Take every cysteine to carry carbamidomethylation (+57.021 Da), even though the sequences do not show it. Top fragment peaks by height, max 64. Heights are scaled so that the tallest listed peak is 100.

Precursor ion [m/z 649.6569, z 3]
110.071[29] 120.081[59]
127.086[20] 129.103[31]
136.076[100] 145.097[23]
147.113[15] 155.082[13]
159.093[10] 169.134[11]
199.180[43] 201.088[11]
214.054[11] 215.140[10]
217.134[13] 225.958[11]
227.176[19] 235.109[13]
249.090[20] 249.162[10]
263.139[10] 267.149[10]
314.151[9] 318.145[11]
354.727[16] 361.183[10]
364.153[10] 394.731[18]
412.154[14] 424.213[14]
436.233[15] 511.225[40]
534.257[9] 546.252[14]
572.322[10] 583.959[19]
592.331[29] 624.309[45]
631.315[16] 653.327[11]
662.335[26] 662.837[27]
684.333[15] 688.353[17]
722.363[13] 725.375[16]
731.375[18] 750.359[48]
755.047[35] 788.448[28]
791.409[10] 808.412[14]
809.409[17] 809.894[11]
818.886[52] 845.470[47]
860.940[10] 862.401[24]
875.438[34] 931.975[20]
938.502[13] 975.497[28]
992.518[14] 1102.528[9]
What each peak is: y1 = 147.113, y6 = 592.331, y8 = 788.448, y8^2 = 394.731, y9 = 845.470, y10 = 992.518, y13^2 = 662.335, b2 = 249.090, b3 = 412.154, b4 = 511.225, b5 = 624.309, y1-H2O = 129.103, y10-NH3 = 975.497, y13-H2O^2 = 653.327, imm F = 120.081, imm Y = 136.076, y13^2+i = 662.837
Peptide: TM(ox)YVIPFSM(ox)GPVGSTLSK
Est. probability: 99%
Next best: none
Intensity explained: 41%
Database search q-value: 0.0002
Stretches of unproven order: T1-M2, P6-S8, P11-V12, G13-S17

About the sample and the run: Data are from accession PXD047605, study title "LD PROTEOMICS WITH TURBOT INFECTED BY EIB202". This one is from Scophthalmus maximus. The sample: material: liver lipid droplets; time: 48 hours post-injection; treatment: PBS injection (control). The proteins underwent trypsin digestion. Measured on Q Exactive HF (HCD).